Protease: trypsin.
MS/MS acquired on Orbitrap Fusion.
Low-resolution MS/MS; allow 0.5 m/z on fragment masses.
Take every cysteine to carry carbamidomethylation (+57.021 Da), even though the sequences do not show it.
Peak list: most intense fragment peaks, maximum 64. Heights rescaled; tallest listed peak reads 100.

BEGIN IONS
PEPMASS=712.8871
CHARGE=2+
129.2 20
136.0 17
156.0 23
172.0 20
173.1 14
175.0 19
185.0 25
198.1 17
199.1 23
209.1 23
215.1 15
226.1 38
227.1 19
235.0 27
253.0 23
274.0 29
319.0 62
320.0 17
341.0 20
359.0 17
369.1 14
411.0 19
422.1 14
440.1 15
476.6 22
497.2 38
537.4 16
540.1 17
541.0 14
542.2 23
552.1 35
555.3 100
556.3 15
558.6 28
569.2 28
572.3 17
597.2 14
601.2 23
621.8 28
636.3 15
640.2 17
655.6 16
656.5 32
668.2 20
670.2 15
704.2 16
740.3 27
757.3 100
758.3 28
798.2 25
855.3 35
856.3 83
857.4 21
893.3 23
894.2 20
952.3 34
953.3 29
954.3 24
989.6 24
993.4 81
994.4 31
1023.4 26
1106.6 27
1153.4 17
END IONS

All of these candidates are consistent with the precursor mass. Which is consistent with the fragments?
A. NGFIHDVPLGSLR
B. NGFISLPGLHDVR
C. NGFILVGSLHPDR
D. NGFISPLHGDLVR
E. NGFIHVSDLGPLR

E, which is NGFIHVSDLGPLR. Matches (b and y ions) = 9 for A, 8 for B, 7 for C, 8 for D and 13 for E.

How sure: high, 99%
Peak assignments: 172.0 -> b2; 175.0 -> y1; 319.0 -> b3; 497.2 -> y9(2+); 552.1 -> b5-NH3; 555.3 -> y5; 556.3 -> y5+i; 569.2 -> b5; 668.2 -> b6; 670.2 -> y6; 740.3 -> y7-NH3; 757.3 -> y7; 758.3 -> y7+i; 856.3 -> y8; 857.4 -> y8+i; 993.4 -> y9; 994.4 -> y9+i; 1023.4 -> b10-NH3; 1106.6 -> y10